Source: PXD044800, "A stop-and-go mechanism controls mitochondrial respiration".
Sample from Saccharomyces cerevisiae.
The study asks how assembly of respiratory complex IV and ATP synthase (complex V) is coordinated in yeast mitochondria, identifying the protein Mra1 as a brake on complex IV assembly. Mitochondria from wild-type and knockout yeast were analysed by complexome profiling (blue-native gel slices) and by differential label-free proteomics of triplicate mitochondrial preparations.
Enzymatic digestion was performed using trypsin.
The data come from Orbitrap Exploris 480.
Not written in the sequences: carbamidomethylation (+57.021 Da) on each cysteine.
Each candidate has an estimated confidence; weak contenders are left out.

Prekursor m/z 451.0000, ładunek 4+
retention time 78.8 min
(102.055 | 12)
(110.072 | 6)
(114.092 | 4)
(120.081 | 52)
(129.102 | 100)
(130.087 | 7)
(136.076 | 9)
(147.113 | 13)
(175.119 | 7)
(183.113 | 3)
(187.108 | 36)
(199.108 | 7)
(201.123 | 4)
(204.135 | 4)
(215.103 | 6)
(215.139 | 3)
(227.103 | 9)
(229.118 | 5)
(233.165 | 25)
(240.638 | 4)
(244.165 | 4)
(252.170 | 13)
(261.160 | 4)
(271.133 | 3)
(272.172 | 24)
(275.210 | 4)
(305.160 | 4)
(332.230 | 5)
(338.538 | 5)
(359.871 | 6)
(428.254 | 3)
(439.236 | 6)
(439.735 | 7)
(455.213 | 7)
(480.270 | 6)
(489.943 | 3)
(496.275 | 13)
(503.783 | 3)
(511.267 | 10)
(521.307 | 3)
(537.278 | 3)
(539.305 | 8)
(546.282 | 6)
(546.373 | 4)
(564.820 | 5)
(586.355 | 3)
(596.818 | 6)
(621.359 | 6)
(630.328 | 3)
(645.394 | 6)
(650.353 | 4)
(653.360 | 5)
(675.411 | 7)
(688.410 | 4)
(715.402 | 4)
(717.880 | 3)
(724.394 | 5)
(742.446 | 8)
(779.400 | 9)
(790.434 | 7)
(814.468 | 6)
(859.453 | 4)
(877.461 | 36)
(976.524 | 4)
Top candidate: [Formyl]-IKPEIDAKVEEM[Oxidation]VKK
Certainty: leaning
Peak identities: 147.11 y1, 275.21 y2, 521.31 y4, 261.16 y4(2+), 650.35 y5, 779.40 y6, 439.74 y7(2+), 503.78 y8(2+), 539.31 y9(2+), 359.87 y9(3+), 596.82 y10(2+), 653.36 y11(2+), 717.88 y12(2+), 511.27 y13(3+), 496.28 b4, 724.39 b6, 129.10 y1-H2O, 130.09 y1-NH3, 586.36 y5-CH4SO, 715.40 y6-CH4SO, 814.47 y7-CH4SO, 564.82 y10-CH4SO(2+), 621.36 y11-CH4SO(2+), 252.17 b2-H2O, 114.09 a1, 428.25 internal-IDAK, 455.21 internal-PEID, 102.06 Imm-E